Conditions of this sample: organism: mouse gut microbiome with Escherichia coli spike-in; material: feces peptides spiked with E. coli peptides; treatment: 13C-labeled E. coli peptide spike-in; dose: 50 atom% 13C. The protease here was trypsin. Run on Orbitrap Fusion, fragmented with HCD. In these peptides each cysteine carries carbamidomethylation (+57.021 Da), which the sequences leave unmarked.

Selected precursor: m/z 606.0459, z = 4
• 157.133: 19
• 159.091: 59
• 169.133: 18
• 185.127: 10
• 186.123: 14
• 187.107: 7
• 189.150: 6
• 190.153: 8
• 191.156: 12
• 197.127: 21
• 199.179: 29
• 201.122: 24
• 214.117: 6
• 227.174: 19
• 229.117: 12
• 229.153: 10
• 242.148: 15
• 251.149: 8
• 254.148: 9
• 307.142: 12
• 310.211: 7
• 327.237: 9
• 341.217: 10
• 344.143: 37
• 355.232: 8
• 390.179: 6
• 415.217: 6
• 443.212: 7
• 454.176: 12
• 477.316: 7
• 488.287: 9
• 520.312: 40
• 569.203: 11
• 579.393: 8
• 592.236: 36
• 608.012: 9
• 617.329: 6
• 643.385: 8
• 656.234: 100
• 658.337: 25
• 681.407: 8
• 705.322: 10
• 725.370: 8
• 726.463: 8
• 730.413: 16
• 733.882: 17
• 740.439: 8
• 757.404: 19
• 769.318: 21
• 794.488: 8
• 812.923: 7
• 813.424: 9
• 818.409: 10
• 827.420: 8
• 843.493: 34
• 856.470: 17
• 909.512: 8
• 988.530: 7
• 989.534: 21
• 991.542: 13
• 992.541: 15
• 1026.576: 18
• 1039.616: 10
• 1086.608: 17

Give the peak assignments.
ion	m/z
Imm-W	159.091
a2	199.179
b2	227.174
y2	307.142
y3-CH4SO	390.179
y3	454.176
b4	477.316
y4	569.203
y5-CH4SO	592.236
y5	656.234
b6	681.407
y6-CH4SO	705.322
b13-NH3++	725.370
b13++	733.882
y6	769.318
b7	794.488
b14-NH3++	818.409
b8	909.512

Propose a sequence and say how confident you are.
IIIHGFIDKGEENWLSDM[+15.9949]CK (99%)